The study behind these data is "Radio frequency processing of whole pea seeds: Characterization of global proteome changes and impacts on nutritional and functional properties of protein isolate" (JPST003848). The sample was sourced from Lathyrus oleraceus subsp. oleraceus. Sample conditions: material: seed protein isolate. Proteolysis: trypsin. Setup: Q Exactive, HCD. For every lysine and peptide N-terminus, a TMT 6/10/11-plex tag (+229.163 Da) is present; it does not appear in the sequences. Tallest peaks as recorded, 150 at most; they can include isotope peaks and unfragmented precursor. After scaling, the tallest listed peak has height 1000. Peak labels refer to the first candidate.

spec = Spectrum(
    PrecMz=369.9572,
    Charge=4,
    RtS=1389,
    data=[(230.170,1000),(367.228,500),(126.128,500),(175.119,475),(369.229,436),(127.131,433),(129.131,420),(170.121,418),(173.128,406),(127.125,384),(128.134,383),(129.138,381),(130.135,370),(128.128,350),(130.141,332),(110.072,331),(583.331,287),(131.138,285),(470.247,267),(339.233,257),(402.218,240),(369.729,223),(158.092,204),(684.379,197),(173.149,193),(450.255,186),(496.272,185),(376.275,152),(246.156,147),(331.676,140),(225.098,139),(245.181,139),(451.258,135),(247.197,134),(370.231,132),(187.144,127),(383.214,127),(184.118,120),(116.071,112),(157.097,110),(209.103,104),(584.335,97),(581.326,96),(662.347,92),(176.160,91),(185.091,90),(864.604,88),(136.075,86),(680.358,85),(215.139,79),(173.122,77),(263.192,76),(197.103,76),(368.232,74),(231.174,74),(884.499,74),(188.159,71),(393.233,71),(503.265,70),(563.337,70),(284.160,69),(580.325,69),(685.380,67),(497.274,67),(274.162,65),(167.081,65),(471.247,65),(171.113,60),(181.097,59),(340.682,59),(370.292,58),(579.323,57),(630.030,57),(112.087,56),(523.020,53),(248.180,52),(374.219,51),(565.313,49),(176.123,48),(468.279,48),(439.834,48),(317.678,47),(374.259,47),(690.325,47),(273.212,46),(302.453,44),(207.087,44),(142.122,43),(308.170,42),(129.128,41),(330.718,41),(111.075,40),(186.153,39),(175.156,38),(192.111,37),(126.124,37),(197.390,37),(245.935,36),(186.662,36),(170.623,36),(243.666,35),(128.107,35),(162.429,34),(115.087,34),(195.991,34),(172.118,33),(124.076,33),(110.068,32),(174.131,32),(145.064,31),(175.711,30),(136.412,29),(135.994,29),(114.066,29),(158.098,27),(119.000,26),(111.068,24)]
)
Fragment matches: {"110.072": "imm H", "111.075": "imm H isotope", "112.087": "imm R-NH3", "126.124": "reporter", "126.128": "reporter", "127.125": "reporter", "127.131": "reporter", "128.128": "reporter", "128.134": "reporter", "129.128": "reporter", "129.131": "reporter", "129.138": "reporter", "130.135": "reporter", "130.141": "reporter", "131.138": "reporter", "158.092": "y1-NH3", "175.119": "y1", "176.123": "y1 isotope", "184.118": "b1^2+", "192.111": "y3^2+", "230.170": "whole tag", "231.174": "whole tag isotope", "246.156": "y2", "331.676": "b4-H2O^2+", "339.233": "a1", "340.682": "b4^2+", "367.228": "b1", "368.232": "b1 isotope", "383.214": "y3", "468.279": "a2", "470.247": "y4", "471.247": "y4 isotope", "496.272": "b2", "497.274": "b2 isotope", "583.331": "y5", "584.335": "y5 isotope", "662.347": "b4-H2O", "680.358": "b4", "684.379": "y6", "685.380": "y6 isotope", "884.499": "y8"}
Candidate peptides:
1. HEPSITLSHAR (prob. 0.99)
Mods: only the fixed ones
Share of listed intensity explained: 59%